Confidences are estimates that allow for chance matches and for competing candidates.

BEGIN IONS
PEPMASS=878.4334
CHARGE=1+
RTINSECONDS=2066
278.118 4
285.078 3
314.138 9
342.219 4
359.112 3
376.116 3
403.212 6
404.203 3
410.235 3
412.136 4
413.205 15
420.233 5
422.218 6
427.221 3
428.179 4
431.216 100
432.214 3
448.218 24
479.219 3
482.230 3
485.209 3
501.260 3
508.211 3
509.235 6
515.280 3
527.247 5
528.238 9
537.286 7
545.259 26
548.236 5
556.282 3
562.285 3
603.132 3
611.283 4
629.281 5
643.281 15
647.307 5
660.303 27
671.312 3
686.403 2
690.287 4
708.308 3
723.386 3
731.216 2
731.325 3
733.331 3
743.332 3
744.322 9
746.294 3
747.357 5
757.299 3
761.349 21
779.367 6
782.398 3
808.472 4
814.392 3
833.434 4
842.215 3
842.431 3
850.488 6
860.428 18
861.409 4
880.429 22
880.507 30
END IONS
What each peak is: y4 at 431.216, y6 +YN at 708.308, b4 at 448.218, b5 +P at 545.259, b6 +D at 660.303, b7 +T at 761.349, y4-18 at 413.205, y6-18 at 690.287, y7-18 at 747.357, b5-18 at 527.247, b5-17 at 528.238, b6-17 at 643.281, b7-18 at 743.332, b7-17 at 744.322, p-18 at 860.428, p-17 at 861.409, internal YN at 278.118, internal PDT at 314.138, internal NPDT at 428.179, y4 M+1 at 432.214
Interpretation: IGYNPDTV
Reliability: 0.99
Molecular formula: C39H59N9O14
Precursor error: +9.1 ppm
Cleavages seen: 5 of 7
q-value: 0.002
Measured neutral mass: 877.426 Da

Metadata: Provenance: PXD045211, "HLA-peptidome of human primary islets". Organism(s): Homo sapiens. Experimental condition: material: pancreatic islets; clinical group: non-diabetic donor; treatment: none (untreated); extract: HLA class I-bound peptides (W6/32 immunoprecipitation). Peptides analyzed as is, no protease digest. Analysis was carried out on timsTOF SCP.